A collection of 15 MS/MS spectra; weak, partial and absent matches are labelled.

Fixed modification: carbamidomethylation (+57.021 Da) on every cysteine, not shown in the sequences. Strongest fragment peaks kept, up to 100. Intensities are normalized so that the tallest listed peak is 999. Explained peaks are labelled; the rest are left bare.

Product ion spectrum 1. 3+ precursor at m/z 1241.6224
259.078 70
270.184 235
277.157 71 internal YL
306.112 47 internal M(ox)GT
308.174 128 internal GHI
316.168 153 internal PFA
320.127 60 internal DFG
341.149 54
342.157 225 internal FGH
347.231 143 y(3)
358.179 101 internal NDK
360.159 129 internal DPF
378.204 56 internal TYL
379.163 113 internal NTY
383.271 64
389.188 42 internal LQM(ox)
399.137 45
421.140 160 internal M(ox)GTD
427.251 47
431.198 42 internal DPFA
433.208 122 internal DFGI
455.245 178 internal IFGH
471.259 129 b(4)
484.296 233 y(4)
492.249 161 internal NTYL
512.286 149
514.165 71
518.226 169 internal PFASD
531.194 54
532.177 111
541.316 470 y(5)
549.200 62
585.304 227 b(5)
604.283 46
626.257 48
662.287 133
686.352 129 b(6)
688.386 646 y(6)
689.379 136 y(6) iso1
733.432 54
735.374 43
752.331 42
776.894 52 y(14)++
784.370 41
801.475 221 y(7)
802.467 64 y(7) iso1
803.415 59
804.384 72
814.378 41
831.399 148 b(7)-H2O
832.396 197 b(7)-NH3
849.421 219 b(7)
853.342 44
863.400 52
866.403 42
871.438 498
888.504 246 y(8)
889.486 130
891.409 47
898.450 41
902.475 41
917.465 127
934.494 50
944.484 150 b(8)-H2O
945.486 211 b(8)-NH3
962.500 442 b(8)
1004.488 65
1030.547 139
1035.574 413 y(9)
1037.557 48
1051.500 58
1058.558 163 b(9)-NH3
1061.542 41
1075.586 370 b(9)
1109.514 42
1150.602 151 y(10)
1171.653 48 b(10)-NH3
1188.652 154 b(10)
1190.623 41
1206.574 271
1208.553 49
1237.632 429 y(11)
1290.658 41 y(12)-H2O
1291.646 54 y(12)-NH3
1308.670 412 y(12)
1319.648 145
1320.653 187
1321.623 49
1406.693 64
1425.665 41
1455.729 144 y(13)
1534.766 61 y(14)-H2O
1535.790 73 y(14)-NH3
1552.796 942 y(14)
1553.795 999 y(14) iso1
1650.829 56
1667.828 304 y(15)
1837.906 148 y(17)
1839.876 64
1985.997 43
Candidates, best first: {"INDKNTYLILQM(ox)GTDFGIDPFASDFSIFGHISK with an M+2 precursor": 0.90, "INDKNTYLILQ(deam)M(ox)GTDFGIDPFASDFSIFGHISK with an M+1 precursor": 0.10}
The extra dalton could be deamidation or an isotope peak.

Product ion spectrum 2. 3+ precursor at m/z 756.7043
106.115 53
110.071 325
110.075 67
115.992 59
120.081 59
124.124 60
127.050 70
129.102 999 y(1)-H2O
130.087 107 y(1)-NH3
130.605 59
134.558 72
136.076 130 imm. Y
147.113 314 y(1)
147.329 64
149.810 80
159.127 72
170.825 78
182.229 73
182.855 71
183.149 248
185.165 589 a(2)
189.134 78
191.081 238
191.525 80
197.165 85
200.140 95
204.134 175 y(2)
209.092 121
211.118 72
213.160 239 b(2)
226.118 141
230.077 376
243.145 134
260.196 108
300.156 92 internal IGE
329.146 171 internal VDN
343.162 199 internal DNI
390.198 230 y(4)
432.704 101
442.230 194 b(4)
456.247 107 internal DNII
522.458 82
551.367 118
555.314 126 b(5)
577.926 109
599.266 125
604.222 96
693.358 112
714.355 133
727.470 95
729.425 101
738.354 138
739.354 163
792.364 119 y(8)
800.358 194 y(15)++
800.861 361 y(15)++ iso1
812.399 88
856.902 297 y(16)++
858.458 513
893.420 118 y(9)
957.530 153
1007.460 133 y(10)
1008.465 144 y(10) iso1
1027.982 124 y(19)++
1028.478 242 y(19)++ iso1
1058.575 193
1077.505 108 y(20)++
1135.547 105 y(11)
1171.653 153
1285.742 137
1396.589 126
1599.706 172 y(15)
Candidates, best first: {"IVDNIIGEYDKNTGGCKADGK with an M+1 precursor": 0.99}

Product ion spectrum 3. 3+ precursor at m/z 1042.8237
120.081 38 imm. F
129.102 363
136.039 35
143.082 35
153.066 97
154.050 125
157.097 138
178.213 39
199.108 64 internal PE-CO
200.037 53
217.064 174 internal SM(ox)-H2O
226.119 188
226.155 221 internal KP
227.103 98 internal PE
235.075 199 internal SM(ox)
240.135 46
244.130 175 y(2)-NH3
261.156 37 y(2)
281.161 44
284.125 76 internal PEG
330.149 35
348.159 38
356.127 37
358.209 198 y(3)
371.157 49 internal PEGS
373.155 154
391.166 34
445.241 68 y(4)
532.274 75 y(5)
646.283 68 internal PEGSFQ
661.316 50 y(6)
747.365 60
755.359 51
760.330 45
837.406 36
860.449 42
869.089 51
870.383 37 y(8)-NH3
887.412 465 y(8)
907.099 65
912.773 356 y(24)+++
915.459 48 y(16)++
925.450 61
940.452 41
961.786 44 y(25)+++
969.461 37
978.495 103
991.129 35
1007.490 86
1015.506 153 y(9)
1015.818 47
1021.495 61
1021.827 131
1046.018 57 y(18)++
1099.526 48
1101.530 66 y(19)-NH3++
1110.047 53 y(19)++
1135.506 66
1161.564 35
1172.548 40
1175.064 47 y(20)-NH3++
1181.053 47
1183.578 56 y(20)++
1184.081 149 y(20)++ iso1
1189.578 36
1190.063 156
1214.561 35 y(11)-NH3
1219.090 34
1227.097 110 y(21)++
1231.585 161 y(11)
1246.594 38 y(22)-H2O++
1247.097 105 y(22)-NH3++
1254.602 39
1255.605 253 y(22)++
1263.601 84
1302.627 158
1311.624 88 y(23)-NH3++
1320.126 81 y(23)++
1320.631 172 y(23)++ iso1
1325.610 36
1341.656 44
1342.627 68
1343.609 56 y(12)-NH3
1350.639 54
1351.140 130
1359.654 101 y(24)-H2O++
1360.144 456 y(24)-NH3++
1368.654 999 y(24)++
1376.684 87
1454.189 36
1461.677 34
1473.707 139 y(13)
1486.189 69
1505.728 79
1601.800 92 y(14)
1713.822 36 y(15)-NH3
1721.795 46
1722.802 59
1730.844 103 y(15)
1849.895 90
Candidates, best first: {"(ac)-ISM(ox)PEGSFQNFVEKIESEKPEESSPKN with an M+1 precursor": 0.99}

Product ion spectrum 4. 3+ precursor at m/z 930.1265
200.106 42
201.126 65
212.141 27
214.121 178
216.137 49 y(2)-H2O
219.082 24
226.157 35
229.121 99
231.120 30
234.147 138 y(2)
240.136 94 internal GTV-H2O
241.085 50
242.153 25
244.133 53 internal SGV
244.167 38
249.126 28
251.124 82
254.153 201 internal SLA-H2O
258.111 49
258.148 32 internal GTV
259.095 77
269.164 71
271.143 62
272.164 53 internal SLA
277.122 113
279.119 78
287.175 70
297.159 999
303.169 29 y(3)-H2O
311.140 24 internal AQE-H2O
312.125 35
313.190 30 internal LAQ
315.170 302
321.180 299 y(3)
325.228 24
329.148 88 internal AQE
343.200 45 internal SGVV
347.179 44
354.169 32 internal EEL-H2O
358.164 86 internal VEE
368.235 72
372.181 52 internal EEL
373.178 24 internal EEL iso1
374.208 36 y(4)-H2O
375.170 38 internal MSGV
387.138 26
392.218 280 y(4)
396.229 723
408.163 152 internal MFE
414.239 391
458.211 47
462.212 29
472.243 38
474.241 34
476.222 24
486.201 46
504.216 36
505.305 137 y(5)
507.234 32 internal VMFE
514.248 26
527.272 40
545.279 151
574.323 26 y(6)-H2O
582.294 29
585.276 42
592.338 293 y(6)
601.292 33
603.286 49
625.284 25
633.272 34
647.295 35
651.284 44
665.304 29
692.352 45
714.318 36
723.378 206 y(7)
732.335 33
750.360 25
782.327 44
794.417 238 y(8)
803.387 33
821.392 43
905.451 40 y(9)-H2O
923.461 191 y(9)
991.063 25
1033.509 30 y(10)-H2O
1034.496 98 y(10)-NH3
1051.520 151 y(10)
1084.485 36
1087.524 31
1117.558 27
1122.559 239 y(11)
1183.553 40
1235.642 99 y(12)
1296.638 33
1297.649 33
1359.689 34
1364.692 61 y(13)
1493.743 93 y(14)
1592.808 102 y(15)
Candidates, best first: {"(ac)-LGTVMFEMSGVVEELAQEAMSLASSK with an M+2 precursor": 0.99}

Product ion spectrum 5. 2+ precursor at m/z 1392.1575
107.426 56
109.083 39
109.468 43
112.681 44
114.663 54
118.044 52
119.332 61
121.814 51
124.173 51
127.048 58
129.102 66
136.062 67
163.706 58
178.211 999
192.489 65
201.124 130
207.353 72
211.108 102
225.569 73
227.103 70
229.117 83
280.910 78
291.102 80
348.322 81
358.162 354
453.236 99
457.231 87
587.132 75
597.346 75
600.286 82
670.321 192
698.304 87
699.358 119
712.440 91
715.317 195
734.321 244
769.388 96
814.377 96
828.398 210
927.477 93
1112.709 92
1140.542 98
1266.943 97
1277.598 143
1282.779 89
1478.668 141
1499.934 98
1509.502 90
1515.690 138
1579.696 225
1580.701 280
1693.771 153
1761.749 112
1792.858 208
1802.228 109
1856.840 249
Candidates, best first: not identified

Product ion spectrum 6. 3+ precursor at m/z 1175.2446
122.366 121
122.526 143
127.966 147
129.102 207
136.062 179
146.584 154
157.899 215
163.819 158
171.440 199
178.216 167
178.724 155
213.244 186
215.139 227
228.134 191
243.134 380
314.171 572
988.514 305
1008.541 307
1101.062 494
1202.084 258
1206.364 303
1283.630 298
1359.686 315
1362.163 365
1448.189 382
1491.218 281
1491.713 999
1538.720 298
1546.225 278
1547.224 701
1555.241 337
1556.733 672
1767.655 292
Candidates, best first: no reliable match

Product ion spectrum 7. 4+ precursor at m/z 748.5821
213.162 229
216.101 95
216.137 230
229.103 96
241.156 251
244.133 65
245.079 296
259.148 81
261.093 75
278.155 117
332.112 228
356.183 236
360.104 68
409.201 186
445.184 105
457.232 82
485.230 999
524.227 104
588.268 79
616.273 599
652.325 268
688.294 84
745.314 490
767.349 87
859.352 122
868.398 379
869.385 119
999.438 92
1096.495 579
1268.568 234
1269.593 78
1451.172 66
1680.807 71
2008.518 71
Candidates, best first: not identified

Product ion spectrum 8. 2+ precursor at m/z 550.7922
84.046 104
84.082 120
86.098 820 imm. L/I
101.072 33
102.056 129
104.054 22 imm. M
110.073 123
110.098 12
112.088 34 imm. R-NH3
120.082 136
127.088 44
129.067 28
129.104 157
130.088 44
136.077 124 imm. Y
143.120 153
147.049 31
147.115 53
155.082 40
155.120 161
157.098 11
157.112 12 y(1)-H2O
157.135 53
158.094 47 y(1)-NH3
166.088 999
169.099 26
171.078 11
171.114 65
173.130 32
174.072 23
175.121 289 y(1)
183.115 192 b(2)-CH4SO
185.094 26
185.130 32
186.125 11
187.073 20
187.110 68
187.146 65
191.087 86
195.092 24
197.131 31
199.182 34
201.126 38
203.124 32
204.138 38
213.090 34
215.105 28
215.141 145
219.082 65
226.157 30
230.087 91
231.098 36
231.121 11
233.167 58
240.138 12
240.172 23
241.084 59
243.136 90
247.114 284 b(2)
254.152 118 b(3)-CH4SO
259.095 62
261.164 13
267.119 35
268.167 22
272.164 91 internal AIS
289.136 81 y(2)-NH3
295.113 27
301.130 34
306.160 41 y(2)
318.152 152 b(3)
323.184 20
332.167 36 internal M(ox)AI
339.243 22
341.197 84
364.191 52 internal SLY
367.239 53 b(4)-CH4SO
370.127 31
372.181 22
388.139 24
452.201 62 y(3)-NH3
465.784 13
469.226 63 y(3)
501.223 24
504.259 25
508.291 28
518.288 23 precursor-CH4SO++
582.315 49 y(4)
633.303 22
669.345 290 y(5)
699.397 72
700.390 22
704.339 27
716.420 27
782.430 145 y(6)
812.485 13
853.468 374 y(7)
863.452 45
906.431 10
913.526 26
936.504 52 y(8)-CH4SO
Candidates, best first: {"VM(ox)AISLYMR with an M+1 precursor": 0.99}

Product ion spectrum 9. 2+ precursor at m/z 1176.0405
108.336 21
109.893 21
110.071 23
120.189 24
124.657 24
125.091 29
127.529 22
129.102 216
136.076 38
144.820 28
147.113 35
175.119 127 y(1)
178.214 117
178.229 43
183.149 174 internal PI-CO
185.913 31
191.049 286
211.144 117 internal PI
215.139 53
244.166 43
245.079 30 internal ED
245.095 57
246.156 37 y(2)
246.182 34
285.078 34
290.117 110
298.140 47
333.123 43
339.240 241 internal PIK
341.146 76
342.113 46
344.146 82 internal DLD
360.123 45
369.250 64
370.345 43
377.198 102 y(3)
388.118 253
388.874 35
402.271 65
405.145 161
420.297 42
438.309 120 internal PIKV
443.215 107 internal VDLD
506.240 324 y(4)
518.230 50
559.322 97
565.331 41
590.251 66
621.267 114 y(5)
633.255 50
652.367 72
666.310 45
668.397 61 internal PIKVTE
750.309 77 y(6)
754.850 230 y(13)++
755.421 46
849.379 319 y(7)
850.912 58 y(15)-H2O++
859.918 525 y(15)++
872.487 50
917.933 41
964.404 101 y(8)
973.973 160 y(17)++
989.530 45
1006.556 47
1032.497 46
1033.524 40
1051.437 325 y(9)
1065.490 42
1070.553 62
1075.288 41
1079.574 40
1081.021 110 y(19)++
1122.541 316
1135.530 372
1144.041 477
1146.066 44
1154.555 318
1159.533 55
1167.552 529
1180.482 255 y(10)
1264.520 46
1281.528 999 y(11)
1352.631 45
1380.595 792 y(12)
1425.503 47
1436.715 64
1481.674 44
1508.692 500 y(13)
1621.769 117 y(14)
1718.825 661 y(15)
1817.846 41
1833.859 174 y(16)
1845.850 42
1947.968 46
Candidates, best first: {"(ac)-M(ox)VDLDPIKVTESDVEDEMAR with an M+1 precursor": 0.99}

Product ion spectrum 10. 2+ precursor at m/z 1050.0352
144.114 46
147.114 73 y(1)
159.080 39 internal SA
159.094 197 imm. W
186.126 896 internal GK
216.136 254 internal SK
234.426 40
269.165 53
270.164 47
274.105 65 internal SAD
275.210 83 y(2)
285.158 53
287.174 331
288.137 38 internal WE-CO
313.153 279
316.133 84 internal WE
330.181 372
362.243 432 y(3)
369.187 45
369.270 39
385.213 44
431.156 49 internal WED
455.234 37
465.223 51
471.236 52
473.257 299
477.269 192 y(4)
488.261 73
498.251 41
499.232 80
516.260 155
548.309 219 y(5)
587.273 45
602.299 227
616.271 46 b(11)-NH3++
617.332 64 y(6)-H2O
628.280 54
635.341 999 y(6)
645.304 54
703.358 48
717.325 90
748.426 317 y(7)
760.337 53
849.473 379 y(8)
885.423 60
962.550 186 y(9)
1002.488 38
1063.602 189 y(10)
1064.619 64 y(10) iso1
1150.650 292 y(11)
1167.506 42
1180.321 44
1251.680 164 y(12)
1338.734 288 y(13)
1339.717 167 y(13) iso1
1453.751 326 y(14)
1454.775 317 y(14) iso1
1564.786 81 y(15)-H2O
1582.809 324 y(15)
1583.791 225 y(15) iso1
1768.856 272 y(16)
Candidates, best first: {"(ac)-TGKWEDSTSTLTISADSKK with an M+2 precursor": 0.99}

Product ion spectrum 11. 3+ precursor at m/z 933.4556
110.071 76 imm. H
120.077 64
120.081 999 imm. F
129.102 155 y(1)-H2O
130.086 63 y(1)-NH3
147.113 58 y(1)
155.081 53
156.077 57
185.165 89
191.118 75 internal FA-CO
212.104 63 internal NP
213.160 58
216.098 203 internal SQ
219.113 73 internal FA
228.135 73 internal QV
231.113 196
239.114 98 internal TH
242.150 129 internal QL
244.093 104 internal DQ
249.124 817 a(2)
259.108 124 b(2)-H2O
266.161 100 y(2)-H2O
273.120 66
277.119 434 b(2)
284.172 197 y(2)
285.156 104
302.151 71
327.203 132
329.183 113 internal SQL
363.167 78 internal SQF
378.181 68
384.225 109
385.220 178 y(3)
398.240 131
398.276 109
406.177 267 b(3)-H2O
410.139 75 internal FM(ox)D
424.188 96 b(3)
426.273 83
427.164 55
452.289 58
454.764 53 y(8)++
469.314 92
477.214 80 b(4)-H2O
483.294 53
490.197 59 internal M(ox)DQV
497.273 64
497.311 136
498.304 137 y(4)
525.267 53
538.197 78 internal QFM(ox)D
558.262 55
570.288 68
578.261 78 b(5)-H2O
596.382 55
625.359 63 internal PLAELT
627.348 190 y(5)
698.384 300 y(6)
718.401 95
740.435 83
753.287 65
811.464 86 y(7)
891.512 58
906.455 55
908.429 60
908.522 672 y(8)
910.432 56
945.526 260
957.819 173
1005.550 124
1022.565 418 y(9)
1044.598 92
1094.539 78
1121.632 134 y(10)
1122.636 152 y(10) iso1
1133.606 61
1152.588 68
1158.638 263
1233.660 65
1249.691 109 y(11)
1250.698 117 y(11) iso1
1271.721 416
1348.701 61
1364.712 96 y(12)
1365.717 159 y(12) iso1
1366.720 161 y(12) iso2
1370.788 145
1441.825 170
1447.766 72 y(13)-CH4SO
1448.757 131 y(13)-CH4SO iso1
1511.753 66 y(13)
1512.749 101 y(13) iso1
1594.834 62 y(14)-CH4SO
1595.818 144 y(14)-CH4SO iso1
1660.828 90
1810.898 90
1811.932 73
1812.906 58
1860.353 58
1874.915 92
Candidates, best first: {"EFFATSQLSQFM(ox)DQVNPLAELTHK with an M+1 precursor": 0.85, "EFFATSQ(deam)LSQFM(ox)DQVNPLAELTHK": 0.10}
The extra dalton could be deamidation or an isotope peak.

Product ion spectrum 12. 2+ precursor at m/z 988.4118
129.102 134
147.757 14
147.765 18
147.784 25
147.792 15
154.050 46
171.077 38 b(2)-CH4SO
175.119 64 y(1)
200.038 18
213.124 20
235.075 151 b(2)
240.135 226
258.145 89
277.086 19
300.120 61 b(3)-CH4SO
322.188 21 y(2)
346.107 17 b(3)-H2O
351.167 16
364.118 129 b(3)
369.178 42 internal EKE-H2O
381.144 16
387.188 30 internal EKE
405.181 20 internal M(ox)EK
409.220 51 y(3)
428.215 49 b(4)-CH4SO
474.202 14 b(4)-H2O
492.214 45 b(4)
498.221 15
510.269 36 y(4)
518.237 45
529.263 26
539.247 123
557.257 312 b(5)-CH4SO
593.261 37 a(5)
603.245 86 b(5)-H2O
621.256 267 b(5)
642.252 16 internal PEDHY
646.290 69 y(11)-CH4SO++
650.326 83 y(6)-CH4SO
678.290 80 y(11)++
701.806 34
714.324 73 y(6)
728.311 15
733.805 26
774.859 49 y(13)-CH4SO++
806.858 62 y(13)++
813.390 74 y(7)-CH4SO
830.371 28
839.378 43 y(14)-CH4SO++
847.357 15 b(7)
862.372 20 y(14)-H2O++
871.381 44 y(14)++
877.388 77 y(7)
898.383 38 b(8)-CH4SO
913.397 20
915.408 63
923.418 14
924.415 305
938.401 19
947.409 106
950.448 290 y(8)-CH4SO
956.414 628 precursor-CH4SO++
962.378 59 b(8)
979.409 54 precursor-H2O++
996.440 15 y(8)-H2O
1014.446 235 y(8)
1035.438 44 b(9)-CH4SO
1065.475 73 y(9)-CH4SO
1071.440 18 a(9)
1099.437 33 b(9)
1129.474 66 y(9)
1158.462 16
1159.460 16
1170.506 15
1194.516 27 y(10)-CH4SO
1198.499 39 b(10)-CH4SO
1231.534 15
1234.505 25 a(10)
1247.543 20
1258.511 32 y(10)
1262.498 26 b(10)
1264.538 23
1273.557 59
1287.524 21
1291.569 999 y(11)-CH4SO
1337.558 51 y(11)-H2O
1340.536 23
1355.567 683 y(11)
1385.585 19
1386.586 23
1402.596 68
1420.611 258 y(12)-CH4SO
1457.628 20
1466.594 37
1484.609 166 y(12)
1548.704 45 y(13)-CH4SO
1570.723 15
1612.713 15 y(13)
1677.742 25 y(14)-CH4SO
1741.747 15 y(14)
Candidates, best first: {"SM(ox)EKEPEDHYGM(ox)TSFR": 0.99}

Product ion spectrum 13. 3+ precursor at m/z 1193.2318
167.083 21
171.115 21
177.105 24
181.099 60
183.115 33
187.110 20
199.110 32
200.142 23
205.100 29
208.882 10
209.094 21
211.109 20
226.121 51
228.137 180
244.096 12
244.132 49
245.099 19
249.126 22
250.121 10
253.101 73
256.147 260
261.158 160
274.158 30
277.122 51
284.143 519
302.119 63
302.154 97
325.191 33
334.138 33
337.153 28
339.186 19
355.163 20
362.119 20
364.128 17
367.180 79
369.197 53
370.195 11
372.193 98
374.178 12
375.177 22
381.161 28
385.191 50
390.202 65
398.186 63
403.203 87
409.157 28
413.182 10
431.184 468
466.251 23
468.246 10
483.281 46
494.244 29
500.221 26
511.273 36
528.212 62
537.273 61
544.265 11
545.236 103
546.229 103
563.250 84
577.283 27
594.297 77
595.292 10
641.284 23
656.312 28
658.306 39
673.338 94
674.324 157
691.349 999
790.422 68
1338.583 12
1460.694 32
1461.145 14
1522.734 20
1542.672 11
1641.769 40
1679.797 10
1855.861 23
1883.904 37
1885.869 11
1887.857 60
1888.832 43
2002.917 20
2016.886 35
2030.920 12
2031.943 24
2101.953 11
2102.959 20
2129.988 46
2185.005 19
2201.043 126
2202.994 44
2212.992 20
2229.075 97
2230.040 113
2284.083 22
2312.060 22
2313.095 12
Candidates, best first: unknown

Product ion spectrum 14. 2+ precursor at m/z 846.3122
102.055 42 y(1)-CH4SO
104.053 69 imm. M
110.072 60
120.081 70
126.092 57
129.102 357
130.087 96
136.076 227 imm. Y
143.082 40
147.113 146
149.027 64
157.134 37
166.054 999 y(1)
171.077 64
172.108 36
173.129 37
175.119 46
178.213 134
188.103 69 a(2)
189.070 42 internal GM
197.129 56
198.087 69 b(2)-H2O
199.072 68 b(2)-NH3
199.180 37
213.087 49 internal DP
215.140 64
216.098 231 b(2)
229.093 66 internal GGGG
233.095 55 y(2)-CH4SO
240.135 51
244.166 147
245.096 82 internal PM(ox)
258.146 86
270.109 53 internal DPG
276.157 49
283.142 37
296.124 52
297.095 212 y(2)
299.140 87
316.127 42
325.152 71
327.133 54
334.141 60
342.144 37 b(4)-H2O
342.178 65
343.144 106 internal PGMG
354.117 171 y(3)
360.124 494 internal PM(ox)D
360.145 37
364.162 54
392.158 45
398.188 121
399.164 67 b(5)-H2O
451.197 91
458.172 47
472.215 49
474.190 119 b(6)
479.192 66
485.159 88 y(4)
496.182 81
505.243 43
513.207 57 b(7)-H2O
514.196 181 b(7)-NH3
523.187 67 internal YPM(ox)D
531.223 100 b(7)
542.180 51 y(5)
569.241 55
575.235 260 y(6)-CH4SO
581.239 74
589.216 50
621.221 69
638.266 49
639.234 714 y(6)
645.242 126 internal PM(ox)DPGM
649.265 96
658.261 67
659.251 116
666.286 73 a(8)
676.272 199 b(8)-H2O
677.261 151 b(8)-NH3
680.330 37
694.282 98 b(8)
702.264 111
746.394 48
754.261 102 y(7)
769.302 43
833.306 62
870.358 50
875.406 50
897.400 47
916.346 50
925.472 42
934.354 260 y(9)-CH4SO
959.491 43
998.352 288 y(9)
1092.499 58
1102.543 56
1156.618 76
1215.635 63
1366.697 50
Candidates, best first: {"NTSGGGGYPM(ox)DPGMGMM(ox)": 0.98}

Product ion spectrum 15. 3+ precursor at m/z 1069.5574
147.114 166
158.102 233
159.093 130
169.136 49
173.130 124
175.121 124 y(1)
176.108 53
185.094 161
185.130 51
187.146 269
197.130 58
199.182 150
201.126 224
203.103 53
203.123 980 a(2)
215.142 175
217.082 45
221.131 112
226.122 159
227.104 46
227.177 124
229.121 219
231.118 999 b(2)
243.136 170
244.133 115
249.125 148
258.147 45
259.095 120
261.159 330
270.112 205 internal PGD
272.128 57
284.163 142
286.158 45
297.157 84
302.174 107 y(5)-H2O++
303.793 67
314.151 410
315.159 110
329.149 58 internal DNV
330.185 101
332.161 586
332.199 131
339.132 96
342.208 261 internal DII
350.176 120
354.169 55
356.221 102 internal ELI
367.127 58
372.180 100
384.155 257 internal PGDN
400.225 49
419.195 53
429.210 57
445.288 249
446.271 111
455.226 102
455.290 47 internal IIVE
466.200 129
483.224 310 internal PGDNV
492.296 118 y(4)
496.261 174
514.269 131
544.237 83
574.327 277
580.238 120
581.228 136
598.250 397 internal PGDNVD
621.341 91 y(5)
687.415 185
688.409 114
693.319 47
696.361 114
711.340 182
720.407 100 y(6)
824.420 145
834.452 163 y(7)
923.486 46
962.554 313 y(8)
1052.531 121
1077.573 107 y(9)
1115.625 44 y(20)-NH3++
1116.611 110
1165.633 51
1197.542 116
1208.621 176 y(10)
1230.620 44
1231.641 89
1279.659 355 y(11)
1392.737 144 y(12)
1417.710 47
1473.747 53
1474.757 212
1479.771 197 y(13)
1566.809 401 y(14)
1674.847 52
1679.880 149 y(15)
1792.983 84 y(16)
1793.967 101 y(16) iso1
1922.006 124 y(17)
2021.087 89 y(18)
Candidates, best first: {"MVMPGDNVDIIVELISSIAMDKNVEFAVR with an M+1 precursor": 0.65, "MVMPGDN(deam)VDIIVELISSIAMDKNVEFAVR": 0.25}
The extra dalton could be deamidation or an isotope peak.

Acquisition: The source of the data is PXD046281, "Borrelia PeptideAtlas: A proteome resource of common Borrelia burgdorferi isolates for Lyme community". Species sampled: Borreliella burgdorferi. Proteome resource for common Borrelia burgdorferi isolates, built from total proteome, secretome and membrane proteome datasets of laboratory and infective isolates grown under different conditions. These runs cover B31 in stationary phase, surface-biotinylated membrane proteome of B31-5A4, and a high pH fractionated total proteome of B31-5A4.